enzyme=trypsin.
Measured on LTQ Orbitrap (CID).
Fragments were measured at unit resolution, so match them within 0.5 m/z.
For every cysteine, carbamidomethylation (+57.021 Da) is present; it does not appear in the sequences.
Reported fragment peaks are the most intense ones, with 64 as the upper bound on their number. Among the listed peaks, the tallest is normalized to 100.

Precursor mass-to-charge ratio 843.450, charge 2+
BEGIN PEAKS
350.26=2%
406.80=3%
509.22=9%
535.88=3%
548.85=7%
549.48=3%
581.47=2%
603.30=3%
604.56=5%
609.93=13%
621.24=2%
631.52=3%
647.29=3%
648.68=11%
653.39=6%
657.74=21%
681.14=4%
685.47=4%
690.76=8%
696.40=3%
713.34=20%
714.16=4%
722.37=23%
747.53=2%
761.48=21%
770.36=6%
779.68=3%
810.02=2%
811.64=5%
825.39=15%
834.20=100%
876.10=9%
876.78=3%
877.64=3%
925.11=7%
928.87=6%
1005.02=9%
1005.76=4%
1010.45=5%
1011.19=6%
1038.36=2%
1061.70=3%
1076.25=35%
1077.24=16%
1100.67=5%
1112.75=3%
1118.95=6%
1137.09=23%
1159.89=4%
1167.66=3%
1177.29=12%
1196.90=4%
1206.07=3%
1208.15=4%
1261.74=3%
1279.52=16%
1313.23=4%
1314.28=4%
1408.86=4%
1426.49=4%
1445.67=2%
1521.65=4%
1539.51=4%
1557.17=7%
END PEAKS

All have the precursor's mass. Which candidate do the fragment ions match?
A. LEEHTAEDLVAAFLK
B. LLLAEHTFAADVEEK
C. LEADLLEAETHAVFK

LEEHTAEDLVAAFLK, labeled A. How many b and y ions match? 25 for A, 5 for B and 5 for C.

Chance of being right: 99%
Ions assigned:
| m/z | ion |
|---|---|
| 406.80 | y3 |
| 548.85 | y5 |
| 876.10 | y8 |
| 1076.25 | y10 |
| 1177.29 | y11 |
| 1314.28 | y12 |
| 657.74 | y12^2 |
| 722.37 | y13^2 |
| 609.93 | b5 |
| 681.14 | b6 |
| 810.02 | b7 |
| 925.11 | b8 |
| 1137.09 | b10 |
| 1208.15 | b11 |
| 1279.52 | b12 |
| 1539.51 | b14 |
| 648.68 | y12-H2O^2 |
| 834.20 | p-H2O^2 |
| 1077.24 | y10 iso1 |